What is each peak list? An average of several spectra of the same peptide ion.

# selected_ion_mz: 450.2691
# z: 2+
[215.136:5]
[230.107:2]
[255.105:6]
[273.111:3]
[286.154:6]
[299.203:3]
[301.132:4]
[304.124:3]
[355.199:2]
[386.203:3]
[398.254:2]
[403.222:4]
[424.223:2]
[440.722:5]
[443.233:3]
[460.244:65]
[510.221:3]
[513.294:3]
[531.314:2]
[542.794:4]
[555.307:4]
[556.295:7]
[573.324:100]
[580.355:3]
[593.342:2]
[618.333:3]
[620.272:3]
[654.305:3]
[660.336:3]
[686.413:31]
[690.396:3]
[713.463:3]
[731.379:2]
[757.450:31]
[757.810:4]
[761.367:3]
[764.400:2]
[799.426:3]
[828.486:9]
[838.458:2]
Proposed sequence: AAALIGLDR - 0.99
Formula: C39H70N12O12 | Monoisotopic mass: 898.5236 Da | Intensity explained: 73%
Matched peaks: 273.111: y2-17, 386.203: y3-17, 403.222: y3, 460.244: y4, 555.307: y5-18, 556.295: y5-17, 573.324: y5, 686.413: y6, 757.450: y7, 828.486: y8

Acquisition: Source organism: Zea mays. Fragmentation = CID.